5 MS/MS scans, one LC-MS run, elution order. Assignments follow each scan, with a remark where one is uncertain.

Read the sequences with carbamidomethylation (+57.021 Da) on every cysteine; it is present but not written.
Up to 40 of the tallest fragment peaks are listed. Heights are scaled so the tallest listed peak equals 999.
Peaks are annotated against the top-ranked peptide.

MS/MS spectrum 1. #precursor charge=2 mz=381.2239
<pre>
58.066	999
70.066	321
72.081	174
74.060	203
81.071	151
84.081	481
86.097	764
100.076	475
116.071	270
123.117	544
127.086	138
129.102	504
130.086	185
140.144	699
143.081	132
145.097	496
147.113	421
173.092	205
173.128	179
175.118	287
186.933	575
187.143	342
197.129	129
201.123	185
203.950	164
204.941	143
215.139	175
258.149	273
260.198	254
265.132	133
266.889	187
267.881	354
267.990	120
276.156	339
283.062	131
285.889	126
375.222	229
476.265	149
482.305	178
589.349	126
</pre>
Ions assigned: none
Candidate: none found
Neutral mass: 760.433 Da

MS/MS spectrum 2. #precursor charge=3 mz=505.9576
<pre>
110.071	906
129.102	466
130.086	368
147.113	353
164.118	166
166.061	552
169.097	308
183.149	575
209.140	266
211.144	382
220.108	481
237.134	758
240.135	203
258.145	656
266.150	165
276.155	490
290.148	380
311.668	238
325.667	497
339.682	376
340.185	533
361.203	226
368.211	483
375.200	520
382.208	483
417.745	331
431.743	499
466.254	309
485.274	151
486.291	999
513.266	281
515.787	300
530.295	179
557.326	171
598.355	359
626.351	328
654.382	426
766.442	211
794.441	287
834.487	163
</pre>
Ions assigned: 147.11 is y1+ +K | 276.16 is y2+ +E | 486.29 is y4+ +LP | 466.25 is b9++ | 515.79 is b10++ +V | 129.10 is y1-H2O+ | 130.09 is y1-NH3+ | 258.15 is y2-H2O+ | 654.38 is y6-H2O+ | 340.19 is internal-LPE
Candidate: SEVTKSLVSVLPEK - weak
Neutral mass: 1514.851 Da

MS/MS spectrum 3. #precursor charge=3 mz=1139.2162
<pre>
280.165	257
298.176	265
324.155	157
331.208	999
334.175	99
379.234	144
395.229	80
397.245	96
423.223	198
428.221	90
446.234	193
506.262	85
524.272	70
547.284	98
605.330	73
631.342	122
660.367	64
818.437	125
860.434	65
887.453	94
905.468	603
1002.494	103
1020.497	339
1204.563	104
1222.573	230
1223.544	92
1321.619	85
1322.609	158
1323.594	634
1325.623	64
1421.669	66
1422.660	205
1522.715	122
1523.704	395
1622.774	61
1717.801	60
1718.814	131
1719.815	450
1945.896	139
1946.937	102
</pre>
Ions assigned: none
Candidate: not identified
Neutral mass: 3414.627 Da

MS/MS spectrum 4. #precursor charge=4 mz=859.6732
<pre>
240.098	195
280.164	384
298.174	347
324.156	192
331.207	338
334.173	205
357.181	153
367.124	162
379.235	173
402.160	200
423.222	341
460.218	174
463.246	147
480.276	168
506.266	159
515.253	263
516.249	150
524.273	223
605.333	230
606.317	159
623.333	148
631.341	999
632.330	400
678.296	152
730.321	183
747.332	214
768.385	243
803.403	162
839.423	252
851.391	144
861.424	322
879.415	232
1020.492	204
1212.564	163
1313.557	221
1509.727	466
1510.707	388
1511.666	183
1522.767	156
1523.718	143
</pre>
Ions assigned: 463.25 is y4+ | 631.34 is y6+ +PA | 768.39 is y7+ +H | 839.42 is y8+ +A | 1212.56 is y11+ +CNV | 1509.73 is y14+ +PVT | 402.16 is b4+ | 515.25 is b5+ +L | 678.30 is b6+ +Y | 240.10 is b2-H2O+ | 747.33 is b7-H2O+ | 280.16 is internal-PVT-H2O | 298.17 is internal-PVT | 334.17 is internal-GLY
Candidate: [Acetyl]-QSSGLYSLSSVVSVTSSSQPVTCNVAHPATNTK - weak
Neutral mass: 3434.664 Da

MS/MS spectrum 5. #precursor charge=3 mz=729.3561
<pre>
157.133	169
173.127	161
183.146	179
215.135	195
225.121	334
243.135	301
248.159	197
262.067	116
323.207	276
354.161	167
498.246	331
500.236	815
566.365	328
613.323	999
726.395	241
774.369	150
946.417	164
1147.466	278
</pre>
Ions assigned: 248.16 is y2+ +TK | 498.25 is y4+ +SY | 774.37 is y6+ +FE | 946.42 is y8+ +GD | 243.14 is b2+ +[Acetyl]-VT | 500.24 is b4+ +EQ | 613.32 is b5+ +L | 726.40 is b6+ +I | 225.12 is b2-H2O+ | 354.16 is b3-H2O+ | 215.14 is a2+
Candidate: [Acetyl]-VTEQLIEAISNGDFESYTK - weak
Neutral mass: 2185.046 Da

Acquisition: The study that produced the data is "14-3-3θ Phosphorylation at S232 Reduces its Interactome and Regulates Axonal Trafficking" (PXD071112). Sample source (organism): Mus musculus. Sample conditions: material: cerebral cortex; genotype: Cre control; sex: female; time: 3 months of age; extract: anti-14-3-3θ immunoprecipitation. The protease used was trypsin. The instrument in this experiment was LTQ Orbitrap Velos; ions were fragmented by HCD.